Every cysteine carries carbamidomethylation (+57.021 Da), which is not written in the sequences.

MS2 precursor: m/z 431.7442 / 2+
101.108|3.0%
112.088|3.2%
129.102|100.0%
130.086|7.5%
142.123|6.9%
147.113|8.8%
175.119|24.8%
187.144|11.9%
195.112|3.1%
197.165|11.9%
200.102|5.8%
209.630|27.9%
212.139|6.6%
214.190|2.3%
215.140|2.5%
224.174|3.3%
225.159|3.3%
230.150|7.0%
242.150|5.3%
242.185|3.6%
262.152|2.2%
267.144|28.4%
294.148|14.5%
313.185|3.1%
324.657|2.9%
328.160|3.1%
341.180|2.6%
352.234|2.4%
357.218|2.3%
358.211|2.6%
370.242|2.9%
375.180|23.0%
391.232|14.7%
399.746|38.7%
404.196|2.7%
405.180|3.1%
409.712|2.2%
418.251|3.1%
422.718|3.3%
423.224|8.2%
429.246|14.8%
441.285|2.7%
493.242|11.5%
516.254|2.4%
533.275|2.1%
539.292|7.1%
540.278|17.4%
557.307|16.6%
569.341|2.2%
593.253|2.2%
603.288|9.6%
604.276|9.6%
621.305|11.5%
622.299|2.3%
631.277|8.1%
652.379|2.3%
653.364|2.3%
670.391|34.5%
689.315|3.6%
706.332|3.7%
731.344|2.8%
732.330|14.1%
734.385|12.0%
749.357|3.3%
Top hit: KLQAQM[Oxidation]K (99%)
Mods: oxidation on M6 | Explained intensity: 55% | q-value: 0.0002 | Stretches of unproven order: none
Ion assignments: 101.108: a1, 129.102: y1-H2O, 130.086: y1-NH3, 147.113: y1, 212.139: b4-H2O^2, 214.190: a2, 224.174: b2-H2O, 225.159: b2-NH3, 230.150: y2-CH4SO, 242.185: b2, 294.148: y2, 352.234: b3-H2O, 358.211: y3-CH4SO, 370.242: b3, 399.746: p-CH4SO^2, 404.196: y3-H2O, 405.180: y3-NH3, 423.224: p-NH3^2, 429.246: y4-CH4SO, 441.285: b4, 493.242: y4, 557.307: y5-CH4SO, 569.341: b5, 604.276: y5-NH3, 621.305: y5, 652.379: b6-CH4SO, 670.391: y6-CH4SO, 734.385: y6

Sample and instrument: The sample under study is from Homo sapiens. Recorded for this sample: run type: fraction series; material: kidney cortex biopsy, pooled; fraction: gel slice 04. Digested with trypsin. Recorded on Q Exactive HF.